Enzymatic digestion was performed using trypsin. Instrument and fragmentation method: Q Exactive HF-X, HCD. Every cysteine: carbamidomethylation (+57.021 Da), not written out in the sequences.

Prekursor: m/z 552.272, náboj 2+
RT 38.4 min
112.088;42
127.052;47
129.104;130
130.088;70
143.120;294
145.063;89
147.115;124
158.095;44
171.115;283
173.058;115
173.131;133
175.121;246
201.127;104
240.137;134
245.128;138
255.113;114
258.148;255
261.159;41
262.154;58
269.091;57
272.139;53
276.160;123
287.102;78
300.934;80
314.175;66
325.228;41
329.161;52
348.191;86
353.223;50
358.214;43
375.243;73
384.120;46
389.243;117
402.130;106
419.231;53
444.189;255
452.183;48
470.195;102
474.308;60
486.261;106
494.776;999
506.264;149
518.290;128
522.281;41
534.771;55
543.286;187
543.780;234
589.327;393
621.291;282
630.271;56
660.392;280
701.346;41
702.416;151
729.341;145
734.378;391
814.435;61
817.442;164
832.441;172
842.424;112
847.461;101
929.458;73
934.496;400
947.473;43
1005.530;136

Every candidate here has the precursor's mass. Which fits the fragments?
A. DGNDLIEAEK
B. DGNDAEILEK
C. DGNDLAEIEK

Final answer: C, DGNDLAEIEK.

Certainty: 99%
Matched peaks: 147.115 -> y1 | 276.160 -> y2 | 389.243 -> y3 | 518.290 -> y4 | 589.327 -> y5 | 702.416 -> y6 | 817.442 -> y7 | 173.058 -> b2 | 287.102 -> b3 | 402.130 -> b4 | 129.104 -> y1-H2O | 130.088 -> y1-NH3 | 258.148 -> y2-H2O | 269.091 -> b3-H2O | 384.120 -> b4-H2O | 145.063 -> a2 | 314.175 -> LAE internal
Looks chimeric with: VASLLDSASNK (2+), giving 171.115 -> b2 | 261.159 -> y2 | 348.191 -> y3 | 419.231 -> y4 | 506.264 -> y5 | 621.291 -> y6 | 734.378 -> y7 | 847.461 -> y8 | 934.496 -> y9 | 1005.530 -> y10